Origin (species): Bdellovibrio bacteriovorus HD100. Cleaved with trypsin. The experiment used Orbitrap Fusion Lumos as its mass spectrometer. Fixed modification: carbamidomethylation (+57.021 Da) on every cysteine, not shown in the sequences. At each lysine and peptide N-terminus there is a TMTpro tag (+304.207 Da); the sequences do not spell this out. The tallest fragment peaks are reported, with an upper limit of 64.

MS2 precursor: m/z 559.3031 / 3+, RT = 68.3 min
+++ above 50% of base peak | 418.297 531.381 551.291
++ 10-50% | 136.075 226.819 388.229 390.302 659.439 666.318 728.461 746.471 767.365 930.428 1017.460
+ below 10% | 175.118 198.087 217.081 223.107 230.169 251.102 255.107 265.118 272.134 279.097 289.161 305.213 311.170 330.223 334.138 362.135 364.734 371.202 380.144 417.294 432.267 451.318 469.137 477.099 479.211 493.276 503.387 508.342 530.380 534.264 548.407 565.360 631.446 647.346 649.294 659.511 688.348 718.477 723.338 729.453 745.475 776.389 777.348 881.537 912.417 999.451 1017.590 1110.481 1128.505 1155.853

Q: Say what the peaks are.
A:
175.118: y1 +R
289.161: y2 +N
388.229: y3 +V
551.291: y4 +Y
666.318: y5 +D
767.365: y6 +T
930.428: y7 +Y
1017.460: y8 +S
418.297: b1 +I
531.381: b2 +I
659.439: b3 +Q
746.471: b4 +S
272.134: y2-NH3
371.202: y3-NH3
534.264: y4-NH3
649.294: y5-NH3
912.417: y7-H2O
999.451: y8-H2O
728.461: b4-H2O
390.302: a1
503.387: a2
631.446: a3
718.477: a4
217.081: int TD
223.107: int SY-CO
251.102: int SY
265.118: int YT
279.097: int DY
362.135: int YTD-H2O
380.144: int YTD
479.211: int TDYV
136.075: imm Y
305.213: whole tag

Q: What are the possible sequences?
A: IIQSYTDYVNR, probability 99%

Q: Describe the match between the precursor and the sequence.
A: The deviation from the calculated m/z of 559.3040 is -1.6 ppm.

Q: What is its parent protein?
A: Capsular polysaccharide synthesis enzyme Cap5G (capG, Q6MME0), residues 360 to 370.

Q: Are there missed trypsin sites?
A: There are none.

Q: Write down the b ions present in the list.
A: b1, b2, b3 and b4.